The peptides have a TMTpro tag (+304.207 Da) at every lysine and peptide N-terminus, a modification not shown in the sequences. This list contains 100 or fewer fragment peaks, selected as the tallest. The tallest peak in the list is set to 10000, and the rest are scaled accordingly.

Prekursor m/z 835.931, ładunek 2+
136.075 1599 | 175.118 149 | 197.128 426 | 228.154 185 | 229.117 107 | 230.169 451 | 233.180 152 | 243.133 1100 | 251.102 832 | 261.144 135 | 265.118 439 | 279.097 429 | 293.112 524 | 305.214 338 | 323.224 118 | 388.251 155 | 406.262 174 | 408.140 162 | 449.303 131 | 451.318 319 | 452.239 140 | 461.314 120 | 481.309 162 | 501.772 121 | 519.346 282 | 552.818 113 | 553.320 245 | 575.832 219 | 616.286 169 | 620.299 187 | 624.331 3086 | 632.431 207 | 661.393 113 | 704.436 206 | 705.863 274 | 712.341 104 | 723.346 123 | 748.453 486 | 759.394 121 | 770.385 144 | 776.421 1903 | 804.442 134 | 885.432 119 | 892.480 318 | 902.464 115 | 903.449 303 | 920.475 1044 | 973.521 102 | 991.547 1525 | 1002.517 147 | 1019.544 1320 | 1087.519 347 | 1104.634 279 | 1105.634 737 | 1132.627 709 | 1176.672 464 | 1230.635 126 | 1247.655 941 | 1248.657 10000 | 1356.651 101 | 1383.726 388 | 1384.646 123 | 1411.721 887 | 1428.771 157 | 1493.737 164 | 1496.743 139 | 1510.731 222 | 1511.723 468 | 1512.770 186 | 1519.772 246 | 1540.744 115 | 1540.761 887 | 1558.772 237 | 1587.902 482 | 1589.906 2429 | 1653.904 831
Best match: RAEDGSVIDYEL - 0.99
Bond coverage: 9 of 11; Source protein: Annexin A2 (Anxa2, P07356); Protein positions: 179-190
Annotation: 261.144 [y2], 461.314 [b1], 661.393 [b3], 776.421 [b4], 920.475 [b6], 1019.544 [b7], 1132.627 [b8], 1247.655 [b9], 624.331 [b9^2+], 705.863 [b10^2+], 770.385 [b11^2+], 243.133 [y2-18], 759.394 [b4-17], 902.464 [b6-18], 903.449 [b6-17], 1002.517 [b7-17], 1230.635 [b9-17], 892.480 [a6], 991.547 [a7], 1104.634 [a8], 408.140 [int DYE], 136.075 [imm. Y], 305.214 [intact tag]

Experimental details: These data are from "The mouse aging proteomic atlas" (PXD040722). organism=Mus musculus. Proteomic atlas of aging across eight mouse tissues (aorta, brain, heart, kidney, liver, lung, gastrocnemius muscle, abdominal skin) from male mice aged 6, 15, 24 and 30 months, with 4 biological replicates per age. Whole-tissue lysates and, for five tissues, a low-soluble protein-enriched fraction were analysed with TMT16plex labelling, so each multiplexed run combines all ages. Experimental condition: strain: C57BL/6J; genotype: wild type; mixed in run: ages 6, 15, 24 and 30 months. Protease for the digest: trypsin. The data come from Orbitrap Fusion Lumos.